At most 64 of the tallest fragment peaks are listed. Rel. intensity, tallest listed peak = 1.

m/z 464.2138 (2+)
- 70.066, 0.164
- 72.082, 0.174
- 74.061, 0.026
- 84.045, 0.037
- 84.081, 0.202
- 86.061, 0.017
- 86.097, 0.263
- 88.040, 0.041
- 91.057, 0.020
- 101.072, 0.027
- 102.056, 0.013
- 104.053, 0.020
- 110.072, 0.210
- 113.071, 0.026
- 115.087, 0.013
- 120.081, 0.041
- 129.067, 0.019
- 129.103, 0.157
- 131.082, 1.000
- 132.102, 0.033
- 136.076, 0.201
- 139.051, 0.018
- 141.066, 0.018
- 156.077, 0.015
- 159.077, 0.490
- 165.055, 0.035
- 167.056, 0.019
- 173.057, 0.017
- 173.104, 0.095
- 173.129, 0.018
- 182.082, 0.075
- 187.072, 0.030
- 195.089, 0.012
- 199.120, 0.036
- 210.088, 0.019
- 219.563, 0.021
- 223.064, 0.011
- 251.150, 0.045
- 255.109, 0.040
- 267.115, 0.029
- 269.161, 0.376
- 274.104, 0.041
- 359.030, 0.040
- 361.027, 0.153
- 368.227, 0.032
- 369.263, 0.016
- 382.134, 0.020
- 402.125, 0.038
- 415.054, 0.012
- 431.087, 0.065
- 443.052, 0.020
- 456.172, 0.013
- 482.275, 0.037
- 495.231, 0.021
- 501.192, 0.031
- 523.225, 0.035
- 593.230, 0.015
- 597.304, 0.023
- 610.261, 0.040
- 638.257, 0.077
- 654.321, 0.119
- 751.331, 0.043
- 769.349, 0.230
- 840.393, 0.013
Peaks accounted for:
  131.082 a2
  159.077 b2
  269.161 y2
  86.097 L/I immonium
  769.349 y7
  110.072 H immonium
  72.082 V immonium
  654.321 y6
  251.150 y2-H2O
  751.331 y7-H2O
  88.040 D immonium
  274.104 b3
  402.125 int(DGDN)
  482.275 y4
  132.102 y1
  368.227 y3
  187.072 int(AD)
  597.304 y5
  141.066 b2-H2O
  173.057 int(DG)
  840.393 y8
Matches:
* SADGDNVHL, confident
Modified residues: none
Calculated mass: 926.4094 Da
Cleavages seen: 8 of 8
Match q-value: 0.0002
Measured neutral mass: 926.413 Da
Order not fixed by the main ion series: none

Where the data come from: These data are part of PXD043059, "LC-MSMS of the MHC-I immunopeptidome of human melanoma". Taxon: Homo sapiens. The peptides went into the measurement without being digested by a protease. Measured on orbitrap.